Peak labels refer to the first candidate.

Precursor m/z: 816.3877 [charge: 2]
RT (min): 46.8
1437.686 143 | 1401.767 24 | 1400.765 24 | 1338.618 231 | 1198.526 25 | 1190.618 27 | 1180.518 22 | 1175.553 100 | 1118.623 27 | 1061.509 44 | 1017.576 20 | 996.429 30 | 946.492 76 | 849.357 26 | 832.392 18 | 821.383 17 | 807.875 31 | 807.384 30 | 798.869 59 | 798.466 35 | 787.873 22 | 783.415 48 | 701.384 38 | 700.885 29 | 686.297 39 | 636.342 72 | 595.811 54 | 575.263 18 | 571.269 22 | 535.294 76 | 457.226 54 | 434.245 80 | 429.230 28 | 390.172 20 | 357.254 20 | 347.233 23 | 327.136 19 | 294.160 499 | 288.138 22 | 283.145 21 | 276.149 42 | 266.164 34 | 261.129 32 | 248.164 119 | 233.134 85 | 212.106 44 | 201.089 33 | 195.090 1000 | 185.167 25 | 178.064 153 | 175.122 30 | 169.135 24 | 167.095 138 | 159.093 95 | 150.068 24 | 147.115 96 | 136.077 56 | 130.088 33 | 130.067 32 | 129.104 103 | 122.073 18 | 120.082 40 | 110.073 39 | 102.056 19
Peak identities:
| m/z | ion |
|---|---|
| 110.07 | immonium H |
| 120.08 | immonium F |
| 129.10 | y1-H2O |
| 130.09 | y1-NH3 |
| 136.08 | immonium Y |
| 147.12 | y1 |
| 159.09 | immonium W |
| 167.10 | a2 |
| 195.09 | b2 |
| 248.16 | y2 |
| 266.16 | a3 |
| 276.15 | b3-H2O |
| 288.14 | int(TW) |
| 294.16 | b3 |
| 429.23 | a4 |
| 434.25 | y3 |
| 457.23 | b4 |
| 535.29 | y4 |
| 571.27 | b5 |
| 636.34 | y5 |
| 686.30 | b6 |
| 783.42 | y6 |
| 787.87 | y12++ |
| 807.38 | prec-H2O++ |
| 807.88 | prec-NH3++ |
| 849.36 | b7 |
| 996.43 | b8 |
| 1061.51 | y8 |
| 1175.55 | y9 |
| 1180.52 | b10-H2O |
| 1198.53 | b10 |
| 1338.62 | y10 |
| 1437.69 | y11 |
Best hit: GHVYNDYFTTWTK
Conf.: secure
Could also be: -
Mods: none | Formula: C77H102N18O22 | Theoretical neutral mass: 1630.7416 Da | Mass error: +11.8 ppm | Matched intensity: 76% | Protein match: Uncharacterized protein (C122C_1769, A0ABM9V911) | Position in protein: 74-86 | Organism: Leuconostoc gasicomitatum | Observed mass: 1630.761 Da | Order not shown by the fragments: none

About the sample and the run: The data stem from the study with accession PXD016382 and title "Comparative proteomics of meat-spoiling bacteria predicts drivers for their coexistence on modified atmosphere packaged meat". Recorded for this sample: material: bacterial cells; medium: meat simulation medium; time: exponential growth phase. The protease used was trypsin. The instrument in this experiment was Q Exactive HF-X; ions were fragmented by HCD.